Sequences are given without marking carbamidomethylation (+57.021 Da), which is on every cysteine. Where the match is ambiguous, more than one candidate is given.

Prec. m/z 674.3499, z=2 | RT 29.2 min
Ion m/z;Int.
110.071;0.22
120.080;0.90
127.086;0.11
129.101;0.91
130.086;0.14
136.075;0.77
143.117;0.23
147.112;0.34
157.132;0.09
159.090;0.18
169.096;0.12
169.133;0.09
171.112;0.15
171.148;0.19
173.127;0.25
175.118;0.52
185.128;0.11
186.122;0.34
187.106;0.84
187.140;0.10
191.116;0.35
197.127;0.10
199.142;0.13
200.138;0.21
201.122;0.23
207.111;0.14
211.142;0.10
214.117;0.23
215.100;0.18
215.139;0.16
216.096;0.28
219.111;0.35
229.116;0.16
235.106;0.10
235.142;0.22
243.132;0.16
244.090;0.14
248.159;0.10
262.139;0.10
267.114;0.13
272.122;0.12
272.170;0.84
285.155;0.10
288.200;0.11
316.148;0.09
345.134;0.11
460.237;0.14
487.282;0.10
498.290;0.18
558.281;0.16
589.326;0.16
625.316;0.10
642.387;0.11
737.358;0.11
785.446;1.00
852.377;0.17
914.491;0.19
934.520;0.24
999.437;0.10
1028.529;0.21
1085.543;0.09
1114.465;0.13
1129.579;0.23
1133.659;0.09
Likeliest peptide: AFTNEPVTAELR - 0.99
Mods: none | Formula: C59H94N16O20 | Matched intensity: 27% | Bonds covered: 7 of 11 | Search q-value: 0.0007 | Neutral mass: 1346.685 Da | Residues whose order the peaks leave open: A1-F2, P6-V7, T8-E10
Peak annotations:
120.080	imm. F
175.118	y1
191.116	a2
219.111	b2
288.200	y2
589.326	y5
785.446	y7
914.491	y8
1028.529	y9
1129.579	y10

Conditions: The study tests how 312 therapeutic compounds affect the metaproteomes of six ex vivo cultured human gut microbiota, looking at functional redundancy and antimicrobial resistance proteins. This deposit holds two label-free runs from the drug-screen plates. Recorded for this sample: organism: human gut metagenome; material: feces (ex vivo cultured gut microbiota). Protease for the digest: trypsin. Instrument: Orbitrap Exploris 480; fragmentation: HCD.